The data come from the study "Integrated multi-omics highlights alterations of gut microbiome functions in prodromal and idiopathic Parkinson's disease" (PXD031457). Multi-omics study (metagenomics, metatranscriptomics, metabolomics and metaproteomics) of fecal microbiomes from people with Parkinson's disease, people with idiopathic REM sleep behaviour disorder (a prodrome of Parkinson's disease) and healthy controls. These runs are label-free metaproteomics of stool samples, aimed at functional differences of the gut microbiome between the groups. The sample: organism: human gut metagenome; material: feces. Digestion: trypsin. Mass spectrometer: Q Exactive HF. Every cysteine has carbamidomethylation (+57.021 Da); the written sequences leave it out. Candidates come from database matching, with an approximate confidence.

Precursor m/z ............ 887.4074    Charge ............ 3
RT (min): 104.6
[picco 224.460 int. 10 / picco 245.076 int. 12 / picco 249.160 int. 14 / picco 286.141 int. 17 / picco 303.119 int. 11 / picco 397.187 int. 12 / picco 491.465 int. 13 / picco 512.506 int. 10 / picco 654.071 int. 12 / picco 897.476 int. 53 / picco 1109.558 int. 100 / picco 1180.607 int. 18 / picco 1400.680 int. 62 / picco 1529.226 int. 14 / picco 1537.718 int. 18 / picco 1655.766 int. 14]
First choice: AVDEM(ox)GNAATFHGYAPDLGYEFLR - moderate; else SVDEMGNAATFHGYAPDLGYEFLR - very weak
Measured neutral mass: 2659.200 Da
Annotated peaks for the leading candidate:
m/z 1109.56: y9
m/z 1400.68: y12
m/z 897.48: y7
m/z 1180.61: y10
m/z 1537.72: y13
m/z 286.14: b3
m/z 245.08: internal DE